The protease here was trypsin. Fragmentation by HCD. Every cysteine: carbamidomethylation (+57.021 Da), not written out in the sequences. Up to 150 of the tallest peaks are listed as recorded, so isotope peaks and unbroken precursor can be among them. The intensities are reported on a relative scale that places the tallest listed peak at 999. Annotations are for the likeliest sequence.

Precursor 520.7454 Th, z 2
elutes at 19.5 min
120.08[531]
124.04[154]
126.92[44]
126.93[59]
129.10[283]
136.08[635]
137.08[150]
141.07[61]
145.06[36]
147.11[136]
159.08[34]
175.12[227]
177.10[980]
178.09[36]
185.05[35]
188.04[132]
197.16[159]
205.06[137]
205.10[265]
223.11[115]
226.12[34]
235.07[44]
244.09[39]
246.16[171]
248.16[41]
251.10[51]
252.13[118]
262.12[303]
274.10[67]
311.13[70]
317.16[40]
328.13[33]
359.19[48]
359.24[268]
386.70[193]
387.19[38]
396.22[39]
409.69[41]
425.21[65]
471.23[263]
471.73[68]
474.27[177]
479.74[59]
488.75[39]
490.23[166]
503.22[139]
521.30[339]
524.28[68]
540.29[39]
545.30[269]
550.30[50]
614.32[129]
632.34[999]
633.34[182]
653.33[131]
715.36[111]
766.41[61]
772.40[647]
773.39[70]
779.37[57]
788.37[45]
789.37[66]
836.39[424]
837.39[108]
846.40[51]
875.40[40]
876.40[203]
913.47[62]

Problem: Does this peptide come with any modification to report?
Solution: Yes. The peptide carries the following: oxidation on M4.

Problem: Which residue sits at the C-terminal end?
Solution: Arginine, R.

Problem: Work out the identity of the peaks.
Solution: 175.12 -> y1 +R, 246.16 -> y2 +A, 359.24 -> y3 +L, 474.27 -> y4 +D, 545.30 -> y5 +A, 632.34 -> y6 +S, 779.37 -> y7 +M[Oxidation], 836.39 -> y8 +G, 205.10 -> b2 +GF, 262.12 -> b3 +G, 614.32 -> y6-H2O, 772.40 -> y8-CH4SO, 409.69 -> y8-H2O 2+, 503.22 -> b6-CH4SO, 177.10 -> a2, 488.75 -> precursor-CH4SO 2+, 141.07 -> int(SA-H2O), 159.08 -> int(SA), 205.06 -> int(GM[Oxidation]), 235.07 -> int(M[Oxidation]S), 274.10 -> int(SAD), 387.19 -> int(SADL), 120.08 -> F immonium, 633.34 -> y6 13C, 773.39 -> y8-CH4SO 13C, 837.39 -> y8 13C

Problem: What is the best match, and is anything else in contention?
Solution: GFGM[Oxidation]SADLAR
Reliability: 99%

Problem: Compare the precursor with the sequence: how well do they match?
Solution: The theoretical value, m/z 520.7451, yields a relative error of +0.5 ppm.

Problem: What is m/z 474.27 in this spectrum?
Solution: That's y4 at m/z 474.27, in other words the last 4 residues (DLAR), charge 1+.